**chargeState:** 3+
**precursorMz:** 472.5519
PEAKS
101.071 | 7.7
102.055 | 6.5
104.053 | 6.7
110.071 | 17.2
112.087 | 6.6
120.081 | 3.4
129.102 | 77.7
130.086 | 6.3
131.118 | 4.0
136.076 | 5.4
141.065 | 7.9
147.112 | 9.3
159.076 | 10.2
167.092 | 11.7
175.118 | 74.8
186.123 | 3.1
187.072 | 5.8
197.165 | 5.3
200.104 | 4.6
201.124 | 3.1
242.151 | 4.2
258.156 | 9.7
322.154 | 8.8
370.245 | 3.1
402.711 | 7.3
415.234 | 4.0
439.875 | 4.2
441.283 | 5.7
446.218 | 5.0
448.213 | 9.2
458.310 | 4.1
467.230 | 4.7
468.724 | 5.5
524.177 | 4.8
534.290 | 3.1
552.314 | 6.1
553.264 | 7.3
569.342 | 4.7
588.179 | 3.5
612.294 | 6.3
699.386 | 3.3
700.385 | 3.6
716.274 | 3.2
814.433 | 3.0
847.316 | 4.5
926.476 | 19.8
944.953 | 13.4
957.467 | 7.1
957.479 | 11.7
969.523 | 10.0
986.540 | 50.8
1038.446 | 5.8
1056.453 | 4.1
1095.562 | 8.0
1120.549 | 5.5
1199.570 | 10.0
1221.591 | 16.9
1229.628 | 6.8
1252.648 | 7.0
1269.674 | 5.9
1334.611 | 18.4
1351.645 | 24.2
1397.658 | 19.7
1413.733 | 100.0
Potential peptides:
#1 KLQAQMKDC(+47.98)M(+15.99)R, 0.90
Elemental formula: C54H98N18O20S3
Bonds covered: 7 of 10
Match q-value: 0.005
Organism: Homo sapiens
Measured neutral mass: 1414.634 Da
Order not fixed by the main ion series: K1-Q3, D8-C9
Peak annotations: 175.118 y1 +R | 322.154 y2 +M(+15.99) | 588.179 y4 +DC(+47.98) | 716.274 y5 +K | 847.316 y6 +M | 370.245 b3 +KLQ | 441.283 b4 +A | 569.342 b5 +Q | 700.385 b6 +M | 258.156 y2-CH4SO | 524.177 y4-CH4SO | 552.314 b5-NH3 | 926.476 b8-NH3 | 101.071 imm(Q) | 104.053 imm(M) | 112.087 imm(R-NH3)

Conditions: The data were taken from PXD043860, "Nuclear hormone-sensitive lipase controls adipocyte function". The sample analysed here came from Homo sapiens. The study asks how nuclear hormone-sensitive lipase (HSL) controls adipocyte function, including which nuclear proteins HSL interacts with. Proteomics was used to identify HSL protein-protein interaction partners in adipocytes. Proteolysis: trypsin. The mass spectrometer was Q Exactive. Multiply charged fragments may be listed at their singly charged m/z, since the data were charge-deconvoluted.